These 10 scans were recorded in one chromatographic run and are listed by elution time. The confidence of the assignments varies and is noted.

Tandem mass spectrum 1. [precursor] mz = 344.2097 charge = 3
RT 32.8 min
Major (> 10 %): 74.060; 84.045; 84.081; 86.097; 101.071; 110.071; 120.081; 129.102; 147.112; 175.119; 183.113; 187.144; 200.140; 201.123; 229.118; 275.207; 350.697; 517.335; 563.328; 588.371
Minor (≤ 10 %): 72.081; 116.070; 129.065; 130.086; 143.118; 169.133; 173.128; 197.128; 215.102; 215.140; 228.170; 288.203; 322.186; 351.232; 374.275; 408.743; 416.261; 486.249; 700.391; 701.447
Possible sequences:
1. TLDLAE(me)VKK | good, 90%
PTMs: methylation on E6
Calculated monoisotopic mass: 1029.6070 Da
Matched intensity: 71%
Order not fixed by the main ion series: T1-L2
Ions assigned:
147.112 → y1
74.060 → y1^2
275.207 → y2
374.275 → y3
517.335 → y4
588.371 → y5
701.447 → y6
351.232 → y6^2
408.743 → y7^2
215.140 → b2
129.102 → y1-18
130.086 → y1-17
197.128 → b2-18
187.144 → a2
201.123 → int. LD-28
215.102 → int. AE(me)
228.170 → int. VK
229.118 → int. LD
72.081 → immonium V
84.081 → immonium K-17
86.097 → immonium L/I

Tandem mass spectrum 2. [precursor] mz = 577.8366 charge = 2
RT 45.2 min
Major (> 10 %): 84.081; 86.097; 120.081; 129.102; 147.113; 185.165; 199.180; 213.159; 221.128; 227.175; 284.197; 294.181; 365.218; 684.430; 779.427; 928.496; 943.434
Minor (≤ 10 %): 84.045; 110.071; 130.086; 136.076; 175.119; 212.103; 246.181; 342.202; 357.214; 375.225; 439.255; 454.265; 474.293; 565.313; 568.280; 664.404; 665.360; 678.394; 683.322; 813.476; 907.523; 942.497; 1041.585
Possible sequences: no confident match

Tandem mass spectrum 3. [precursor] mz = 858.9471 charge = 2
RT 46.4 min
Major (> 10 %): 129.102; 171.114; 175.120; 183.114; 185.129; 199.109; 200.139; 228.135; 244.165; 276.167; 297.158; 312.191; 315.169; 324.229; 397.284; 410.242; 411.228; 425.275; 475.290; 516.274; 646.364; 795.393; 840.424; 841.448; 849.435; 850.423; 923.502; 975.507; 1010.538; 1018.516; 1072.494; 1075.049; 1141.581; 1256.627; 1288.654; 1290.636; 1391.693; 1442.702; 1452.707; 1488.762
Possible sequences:
1. QVSIFMSPTNVHVTR isolated at M+1 | firm, 99%
PTMs: none
Calculated monoisotopic mass: 1714.8825 Da
Matched intensity: 45%
Order not fixed by the main ion series: Q1-V2, P8-V13
Ions assigned:
175.120 → y1
276.167 → y2
923.502 → y8
1010.538 → y9
1141.581 → y10
1288.654 → y11
1488.762 → y13
228.135 → b2
315.169 → b3
297.158 → b3-18
410.242 → b4-18
411.228 → b4-17
200.139 → a2
849.435 → precursor-18^2
171.114 → int. PT-28
199.109 → int. PT

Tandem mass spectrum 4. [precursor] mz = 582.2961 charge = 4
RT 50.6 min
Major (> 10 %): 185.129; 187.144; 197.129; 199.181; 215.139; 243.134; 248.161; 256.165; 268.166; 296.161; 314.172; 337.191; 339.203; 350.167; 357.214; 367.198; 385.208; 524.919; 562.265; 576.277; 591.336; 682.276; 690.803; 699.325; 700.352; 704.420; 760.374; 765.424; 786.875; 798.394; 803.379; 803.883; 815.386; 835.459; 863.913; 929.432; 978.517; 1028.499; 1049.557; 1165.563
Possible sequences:
1. EIAAITPGPYFHVGGDESHVTK isolated at M+1 | firm, 99%
PTMs: none
Calculated monoisotopic mass: 2324.1437 Da
Matched intensity: 68%
Order not fixed by the main ion series: E1-I2, I5-T6, P7-G8, P9-F11, D16-V20, T21-K22
Ions assigned:
248.161 → y2
815.386 → y7
929.432 → y9
1028.499 → y10
1165.563 → y11
786.875 → y14^2
524.919 → y14^3
863.913 → y16^2
576.277 → y16^3
243.134 → b2
314.172 → b3
385.208 → b4
296.161 → b3-18
367.198 → b4-18
215.139 → a2
357.214 → a4
185.129 → int. IA
256.165 → int. IAA
562.265 → int. PGPYF
699.325 → int. PGPYFH

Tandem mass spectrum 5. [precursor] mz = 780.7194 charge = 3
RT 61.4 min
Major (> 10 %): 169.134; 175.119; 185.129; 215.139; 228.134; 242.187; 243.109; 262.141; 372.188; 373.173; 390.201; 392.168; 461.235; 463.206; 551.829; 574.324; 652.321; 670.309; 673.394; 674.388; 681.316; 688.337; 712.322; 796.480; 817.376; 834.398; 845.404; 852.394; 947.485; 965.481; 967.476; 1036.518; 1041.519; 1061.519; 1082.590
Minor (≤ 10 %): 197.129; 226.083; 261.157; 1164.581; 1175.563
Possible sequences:
1. DPSAAGNVITDLGSPVNANDAVNK isolated at M+1 | tentative, 60%
2. anything else | tentative, 40%
Ions assigned:
261.157 → y2
845.404 → y8
1041.519 → y10
712.322 → b8

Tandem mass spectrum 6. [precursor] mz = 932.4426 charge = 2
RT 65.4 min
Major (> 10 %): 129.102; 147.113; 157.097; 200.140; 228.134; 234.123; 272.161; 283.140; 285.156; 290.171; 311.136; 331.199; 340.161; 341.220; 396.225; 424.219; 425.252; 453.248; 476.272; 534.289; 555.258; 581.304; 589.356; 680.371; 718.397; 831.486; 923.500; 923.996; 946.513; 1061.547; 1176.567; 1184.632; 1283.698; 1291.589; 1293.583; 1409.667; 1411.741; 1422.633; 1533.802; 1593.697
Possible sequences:
1. GVLGNMDDEDIEISVEK isolated at M+1 | good, 90%
PTMs: none
Calculated monoisotopic mass: 1861.8615 Da
Matched intensity: 35%
Order not fixed by the main ion series: G1-V2, G4-N5, E9-E16
Ions assigned:
147.113 → y1
1061.547 → y9
1176.567 → y10
1291.589 → y11
1422.633 → y12
1593.697 → y14
157.097 → b2
424.219 → b5-17
555.258 → b6-17
129.102 → a2
285.156 → int. LGN

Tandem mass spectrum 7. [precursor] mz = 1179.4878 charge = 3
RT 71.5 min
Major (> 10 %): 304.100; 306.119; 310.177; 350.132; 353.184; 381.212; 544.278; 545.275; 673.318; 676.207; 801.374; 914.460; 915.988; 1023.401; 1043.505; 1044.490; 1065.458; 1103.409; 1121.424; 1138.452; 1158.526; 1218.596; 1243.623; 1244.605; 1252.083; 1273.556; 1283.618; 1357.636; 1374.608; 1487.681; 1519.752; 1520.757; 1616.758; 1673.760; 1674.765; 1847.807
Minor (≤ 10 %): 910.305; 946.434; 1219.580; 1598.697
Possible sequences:
1. GSYGEMGNDQVSFDSNGDGEITDDELQEYAYK isolated at M+3 | tentative, 45%
2. GSYGEMGNDQVSFDSN(deam)GDGEITDDELQEYAYK isolated at M+2 | tentative, 45%
The 1 Da shift has two readings: isotope or deamidation.
Ions assigned (top candidate):
310.177 → y2
381.212 → y3
544.278 → y4
673.318 → y5
801.374 → y6
914.460 → y7
1043.505 → y8
1158.526 → y9
1273.556 → y10
1374.608 → y11
1487.681 → y12
1616.758 → y13
1673.760 → y14
1138.452 → b11
1598.697 → y13-18
1121.424 → b11-17
350.132 → int. YGE
1674.765 → y14 iso1

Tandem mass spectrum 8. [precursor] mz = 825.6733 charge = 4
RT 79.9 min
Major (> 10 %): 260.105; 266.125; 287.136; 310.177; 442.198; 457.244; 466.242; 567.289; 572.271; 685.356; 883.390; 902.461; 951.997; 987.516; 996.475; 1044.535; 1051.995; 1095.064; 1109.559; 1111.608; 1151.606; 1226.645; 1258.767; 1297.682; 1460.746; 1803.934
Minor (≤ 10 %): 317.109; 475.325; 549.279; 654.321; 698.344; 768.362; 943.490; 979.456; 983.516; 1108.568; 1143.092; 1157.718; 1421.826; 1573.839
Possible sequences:
1. HQSLTSNDILTNAVTEIYADKNAIIDFYK isolated at M+2 | firm, 99%
PTMs: none
Calculated monoisotopic mass: 3296.6565 Da
Matched intensity: 87%
Order not fixed by the main ion series: H1-Q2, S3-L4, T15-E16, N22-I24, Y28-K29
Ions assigned:
310.177 → y2
457.244 → y3
572.271 → y4
685.356 → y5
983.516 → y8
1111.608 → y9
1226.645 → y10
1297.682 → y11
1460.746 → y12
1573.839 → y13
902.461 → y15^2
951.997 → y16^2
987.516 → y17^2
1044.535 → y18^2
1095.064 → y19^2
1151.606 → y20^2
266.125 → b2
466.242 → b4
567.289 → b5
654.321 → b6
768.362 → b7
883.390 → b8
442.198 → b8^2
996.475 → b9
1109.559 → b10
698.344 → b13^2
943.490 → y16-17^2
1143.092 → y20-17^2
549.279 → b5-18
979.456 → b9-17
287.136 → int. TNA
317.109 → int. SND

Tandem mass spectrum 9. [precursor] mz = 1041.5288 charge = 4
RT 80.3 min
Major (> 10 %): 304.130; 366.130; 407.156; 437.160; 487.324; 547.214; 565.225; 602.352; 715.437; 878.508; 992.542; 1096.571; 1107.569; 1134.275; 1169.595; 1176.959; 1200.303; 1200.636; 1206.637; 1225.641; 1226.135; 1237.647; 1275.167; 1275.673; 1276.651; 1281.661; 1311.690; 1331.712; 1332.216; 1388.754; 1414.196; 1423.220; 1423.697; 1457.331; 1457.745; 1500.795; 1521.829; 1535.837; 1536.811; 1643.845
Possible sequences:
1. ASYDQPQITDASHLLVLANKPTFDESLVDNYIDNIIK isolated at M+2 | tentative, 40%
2. ASYDQPQITDASHLLVLAN(deam)KPTFDESLVDNYIDNIIK isolated at M+1 | speculative, 35%
3. ASYDQPQ(deam)ITDASHLLVLANKPTFDESLVDNYIDNIIK isolated at M+1 | speculative, 10%
The 1 Da shift has two readings: isotope or deamidation.
Ions assigned (top candidate):
487.324 → y4
602.352 → y5
715.437 → y6
878.508 → y7
992.542 → y8
1107.569 → y9
1206.637 → y10
1521.829 → y27^2
565.225 → b5
1388.754 → y12-18
304.130 → b3-18
547.214 → b5-18
366.130 → int. SYD
407.156 → int. YDQ

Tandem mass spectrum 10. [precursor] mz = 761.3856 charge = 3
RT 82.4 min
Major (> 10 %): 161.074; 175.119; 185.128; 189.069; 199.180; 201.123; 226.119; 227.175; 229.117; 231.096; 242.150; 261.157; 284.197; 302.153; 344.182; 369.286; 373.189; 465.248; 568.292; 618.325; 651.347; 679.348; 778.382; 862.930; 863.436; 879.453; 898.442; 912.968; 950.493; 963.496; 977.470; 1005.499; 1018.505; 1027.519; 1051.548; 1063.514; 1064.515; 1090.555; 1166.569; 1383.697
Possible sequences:
1. GMLAIFTYGFQTALDNFKDK isolated at M+2 | good, 90%
PTMs: none
Calculated monoisotopic mass: 2279.1296 Da
Matched intensity: 23%
Order not fixed by the main ion series: G1-M2, I5-Y8, G9-Q11, L14-D15, N16-K20
Ions assigned:
651.347 → y5
879.453 → y7
950.493 → y8
1051.548 → y9
1383.697 → y12
189.069 → b2
302.153 → b3
373.189 → b4
161.074 → a2

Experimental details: The sample was sourced from Maribacter sp. MAR_2009_72. Sample conditions: strain: MAR_2009_72 (DSM 29384); material: cells; medium: HaHa_100V with 0.3 g/L casamino acids; treatment: galactose; dose: 2 g/L; time: harvest at OD600 0.25. The proteins underwent trypsin digestion. Fragmentation: HCD; instrument: Q Exactive HF.